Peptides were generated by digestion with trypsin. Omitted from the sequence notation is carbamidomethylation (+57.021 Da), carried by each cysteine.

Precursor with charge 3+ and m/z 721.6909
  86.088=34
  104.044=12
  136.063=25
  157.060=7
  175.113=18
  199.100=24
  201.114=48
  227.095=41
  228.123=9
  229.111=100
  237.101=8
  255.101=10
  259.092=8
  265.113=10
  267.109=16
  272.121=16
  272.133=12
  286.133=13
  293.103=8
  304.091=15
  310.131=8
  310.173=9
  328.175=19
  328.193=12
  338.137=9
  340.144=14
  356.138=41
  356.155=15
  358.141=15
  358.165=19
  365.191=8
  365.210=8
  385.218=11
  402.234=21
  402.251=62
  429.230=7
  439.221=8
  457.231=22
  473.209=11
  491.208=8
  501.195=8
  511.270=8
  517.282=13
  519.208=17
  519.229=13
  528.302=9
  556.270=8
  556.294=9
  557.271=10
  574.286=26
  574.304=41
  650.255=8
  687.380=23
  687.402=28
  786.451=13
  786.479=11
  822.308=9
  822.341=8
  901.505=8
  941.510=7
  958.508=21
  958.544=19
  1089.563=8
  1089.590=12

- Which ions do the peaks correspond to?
  175.113 (y1+ +R); 402.251 (y3+ +LN); 517.282 (y4+ +D); 574.286 (y5+ +G); 687.380 (y6+ +I); 786.451 (y7+ +V); 901.505 (y8+ +D); 958.508 (y9+ +G); 1089.563 (y10+ +M); 229.111 (b2+ +VE); 328.193 (b3+ +V); 457.231 (b4+ +E); 556.294 (b5+ +V); 272.133 (y2-NH3+); 385.218 (y3-NH3+); 557.271 (y5-NH3+); 941.510 (y9-NH3+); 310.173 (b3-H2O+); 439.221 (b4-H2O+); 429.230 (a4+); 528.302 (a5+); 272.121 (int. GDV); 358.165 (int. EVE); 519.208 (int. PEEY); 650.255 (int. PEEYM)

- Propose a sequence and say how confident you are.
  VEVEVPEEYMGDVIGDLNR
Match confidence: confident